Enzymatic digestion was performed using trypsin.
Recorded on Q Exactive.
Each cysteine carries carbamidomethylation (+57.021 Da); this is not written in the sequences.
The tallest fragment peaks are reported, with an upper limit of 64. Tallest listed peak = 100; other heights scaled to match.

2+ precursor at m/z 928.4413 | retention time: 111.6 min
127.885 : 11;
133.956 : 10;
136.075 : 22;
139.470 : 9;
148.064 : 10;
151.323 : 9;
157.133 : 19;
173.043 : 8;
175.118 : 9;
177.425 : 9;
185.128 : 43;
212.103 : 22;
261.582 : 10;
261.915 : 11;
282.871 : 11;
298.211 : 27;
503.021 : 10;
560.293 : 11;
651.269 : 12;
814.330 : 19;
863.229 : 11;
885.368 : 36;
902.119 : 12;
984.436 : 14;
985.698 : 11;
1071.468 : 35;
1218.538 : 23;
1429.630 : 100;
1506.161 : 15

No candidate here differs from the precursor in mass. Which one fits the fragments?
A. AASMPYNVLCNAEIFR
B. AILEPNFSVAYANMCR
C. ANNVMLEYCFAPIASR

The answer is B. b and y ions matched to peaks: 1 for A, 10 for B and 1 for C.

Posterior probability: 0.99
Annotated peaks: 136.075 [Imm-Y], 157.133 [a2+], 175.118 [y1+], 185.128 [b2+], 212.103 [int. PN], 298.211 [b3+], 651.269 [y5+], 814.330 [y6+], 885.368 [y7+], 984.436 [y8+], 1071.468 [y9+], 1218.538 [y10+], 1429.630 [y12+]